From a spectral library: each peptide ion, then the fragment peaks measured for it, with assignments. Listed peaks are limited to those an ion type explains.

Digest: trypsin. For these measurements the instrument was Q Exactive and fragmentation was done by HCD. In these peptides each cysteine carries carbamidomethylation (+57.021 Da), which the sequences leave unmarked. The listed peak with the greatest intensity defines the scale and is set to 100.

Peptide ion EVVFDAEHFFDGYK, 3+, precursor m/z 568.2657
[913.419,23%] y7
[776.360,27%] y6
[688.300,36%] y11++
[629.293,17%] y5
[614.767,38%] y10++
[557.254,14%] y9++
[482.225,10%] y4
[457.214,19%] y7++
[367.198,32%] y3
[362.172,12%] int. VFD
[334.140,10%] int. FDA
[310.176,13%] y2
[263.103,20%] int. FD
[229.118,17%] b2
[211.108,11%] b2-H2O
[201.123,78%] a2
[147.113,37%] y1
[136.076,79%] imm Y
[130.086,25%] y1-NH3
[129.102,34%] y1-H2O
[120.081,100%] imm F
Chance of being right: 0.99

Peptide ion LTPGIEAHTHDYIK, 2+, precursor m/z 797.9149
[1381.693,22%] y12 13C
[1380.689,14%] y12
[1114.535,14%] y9 13C
[1113.531,13%] y9
[985.491,14%] y8 13C
[984.488,12%] y8
[913.451,17%] y7
[776.392,12%] y6
[691.349,100%] y12++ 13C
[690.848,69%] y12++
[682.344,14%] y12-H2O++ 13C
[681.844,10%] y12-H2O++
[675.344,9%] y5
[605.304,8%] int. PGIEAH
[423.260,17%] y3
[397.208,13%] int. PGIE
[268.165,15%] int. PGI
[260.196,14%] y2
[215.139,14%] b2
[187.144,23%] a2
[147.113,32%] y1
[130.086,13%] y1-NH3
[129.102,26%] y1-H2O
[110.071,9%] imm H
Chance of being right: 0.99

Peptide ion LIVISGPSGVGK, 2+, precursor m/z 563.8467
[900.515,27%] y10
[801.446,23%] y9
[688.362,40%] y8
[601.331,17%] y7
[544.309,9%] y6
[360.224,5%] y4
[326.244,21%] b3
[303.203,3%] y3
[227.175,71%] b2
[213.160,9%] int. IV
[204.134,6%] y2
[201.123,3%] int. IS
[199.181,76%] a2
[185.165,22%] int. IV-CO
[147.113,4%] y1
[129.102,6%] y1-H2O
[86.097,100%] imm L/I
[84.081,6%] imm K-NH3
Chance of being right: 0.99